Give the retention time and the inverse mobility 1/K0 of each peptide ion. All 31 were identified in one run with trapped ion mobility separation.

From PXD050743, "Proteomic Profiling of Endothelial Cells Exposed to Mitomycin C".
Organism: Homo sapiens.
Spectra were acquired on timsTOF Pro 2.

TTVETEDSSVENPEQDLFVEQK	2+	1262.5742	35.1	1.261
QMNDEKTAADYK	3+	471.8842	7.3	0.816
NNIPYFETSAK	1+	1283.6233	26.2	1.552
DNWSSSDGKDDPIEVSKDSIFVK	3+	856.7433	37.4	1.040
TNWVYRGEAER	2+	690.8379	13.6	0.964
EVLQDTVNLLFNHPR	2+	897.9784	53.3	1.144
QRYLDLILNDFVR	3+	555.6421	57.0	0.820
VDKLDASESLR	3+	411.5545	13.1	0.702
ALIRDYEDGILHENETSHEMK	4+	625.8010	27.1	0.881
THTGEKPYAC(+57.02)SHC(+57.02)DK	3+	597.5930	5.4	0.844
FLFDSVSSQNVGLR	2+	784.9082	46.1	1.018
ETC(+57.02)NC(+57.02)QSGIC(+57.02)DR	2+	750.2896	7.5	0.968
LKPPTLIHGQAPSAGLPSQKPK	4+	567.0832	23.0	0.902
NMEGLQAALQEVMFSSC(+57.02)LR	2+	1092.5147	61.8	1.195
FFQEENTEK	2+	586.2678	12.3	0.893
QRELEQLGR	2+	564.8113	10.5	0.880
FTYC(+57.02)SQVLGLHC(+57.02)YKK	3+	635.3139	25.7	0.912
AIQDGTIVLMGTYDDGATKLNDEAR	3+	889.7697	42.4	1.083
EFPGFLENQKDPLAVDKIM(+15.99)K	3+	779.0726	42.6	1.022
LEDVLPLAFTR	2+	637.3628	52.8	0.927
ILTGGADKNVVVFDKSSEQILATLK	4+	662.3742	50.3	0.901
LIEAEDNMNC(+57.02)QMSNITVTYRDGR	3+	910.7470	33.0	1.005
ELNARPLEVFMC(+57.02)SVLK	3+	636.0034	60.0	0.881
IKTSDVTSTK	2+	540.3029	7.3	0.863
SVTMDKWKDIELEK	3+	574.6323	28.2	0.840
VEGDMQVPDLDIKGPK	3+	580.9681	33.2	0.848
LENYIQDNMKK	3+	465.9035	16.9	0.745
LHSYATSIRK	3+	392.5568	7.9	0.715
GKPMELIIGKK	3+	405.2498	18.1	0.714
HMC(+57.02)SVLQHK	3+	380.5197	7.7	0.697
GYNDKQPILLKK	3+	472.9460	13.6	0.757